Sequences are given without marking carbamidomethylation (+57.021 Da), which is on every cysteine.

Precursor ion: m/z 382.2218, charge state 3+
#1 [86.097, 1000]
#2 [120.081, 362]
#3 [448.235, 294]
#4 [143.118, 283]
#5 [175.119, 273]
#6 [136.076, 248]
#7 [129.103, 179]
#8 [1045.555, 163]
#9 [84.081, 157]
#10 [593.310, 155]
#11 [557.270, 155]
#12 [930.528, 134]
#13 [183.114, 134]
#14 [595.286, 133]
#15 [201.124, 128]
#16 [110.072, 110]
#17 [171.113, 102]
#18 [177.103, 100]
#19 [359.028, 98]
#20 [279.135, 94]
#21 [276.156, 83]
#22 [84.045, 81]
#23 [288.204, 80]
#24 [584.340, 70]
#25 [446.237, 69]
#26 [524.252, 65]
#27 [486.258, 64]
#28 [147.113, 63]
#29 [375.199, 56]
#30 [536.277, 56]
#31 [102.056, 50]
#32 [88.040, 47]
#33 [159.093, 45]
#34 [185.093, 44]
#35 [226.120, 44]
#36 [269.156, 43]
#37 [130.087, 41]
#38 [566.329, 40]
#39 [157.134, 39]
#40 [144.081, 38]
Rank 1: KPIASSLCLR [0.90]
Theoretical neutral mass: 1143.6434 Da
Explained intensity: 35%
Cleavages seen: 4 of 9
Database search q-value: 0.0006
Order not fixed by the main ion series: K1-S6
What each peak is: 84.081 [immonium K-NH3] | 86.097 [immonium L/I] | 175.119 [y1] | 288.204 [y2] | 448.235 [y3] | 566.329 [b6-H2O] | 584.340 [b6]

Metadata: Material from Enterobacter cloacae was analysed. The study tests whether the membrane-permeabilizing enhancer NV716 lets oxadiazolone (OX) and cyclipostin/cyclophostin (CyC) inhibitors act on Enterobacter cloacae. It identifies their protein targets by click-chemistry activity-based protein profiling. Cultures were treated with alkyne probes iBPyneOX or CyC32yne plus NV716, or DMSO plus NV716 as the control. Biotin-clicked proteins were enriched on streptavidin and compared by label-free quantification. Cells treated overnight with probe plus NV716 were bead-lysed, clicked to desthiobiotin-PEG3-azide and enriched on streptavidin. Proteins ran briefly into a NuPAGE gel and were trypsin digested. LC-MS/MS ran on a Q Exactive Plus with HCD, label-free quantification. Conditions of this sample: strain: ATCC 23355; material: cell lysate; extract: streptavidin enrichment of click-labelled proteins. For digestion, trypsin was used. Spectra were acquired on Q Exactive Plus. These are deconvoluted peaks, so an ion of higher charge, the precursor included, can appear at its 1+ m/z.